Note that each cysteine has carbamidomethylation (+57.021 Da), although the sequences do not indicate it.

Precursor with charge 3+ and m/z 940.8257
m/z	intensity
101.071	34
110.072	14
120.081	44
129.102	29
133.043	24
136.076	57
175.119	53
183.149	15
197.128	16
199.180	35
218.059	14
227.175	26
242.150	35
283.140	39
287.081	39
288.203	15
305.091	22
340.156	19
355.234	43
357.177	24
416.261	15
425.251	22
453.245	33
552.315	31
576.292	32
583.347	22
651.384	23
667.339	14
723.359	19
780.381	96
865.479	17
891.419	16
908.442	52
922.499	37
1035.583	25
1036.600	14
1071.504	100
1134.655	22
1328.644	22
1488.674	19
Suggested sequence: ILQLDPGQGLVVVCGSIYQGFCQLR, probability 99%
Formula: C125H202N34O36S2 | Calculated mass: 2819.4462 Da | Explained intensity: 86% | Source protein: Plexin-D1 (PLXND1, Q9Y4D7) | Measured neutral mass: 2819.455 Da
Fragment assignments: 175.12 y1, 288.20 y2, 416.26 y3, 576.29 y4, 723.36 y5, 780.38 y6, 908.44 y7, 1071.50 y8, 1328.64 y11, 1488.67 y12, 227.18 b2, 355.23 b3, 583.35 b5, 865.48 b8, 922.50 b9, 1035.58 b10, 1134.66 b11, 891.42 y7-NH3, 199.18 a2, 218.06 int. CG, 242.15 int. LQ, 283.14 int. PGQ, 287.08 int. CGS-H2O, 305.09 int. CGS, 357.18 int. QLD, 453.25 int. PGQGL, 552.32 int. PGQGLV, 101.07 imm Q, 120.08 imm F, 133.04 imm C(cam), 136.08 imm Y

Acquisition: Derived from Homo sapiens. Sample conditions: strain: HUVEC (primary human umbilical vein endothelial cells); material: endothelial cells; treatment: interleukin 1-beta; extract: cytoplasmic fraction; method: Q Exactive, data-dependent acquisition, label-free. Cleavage enzyme: trypsin. Precursors were fragmented using HCD.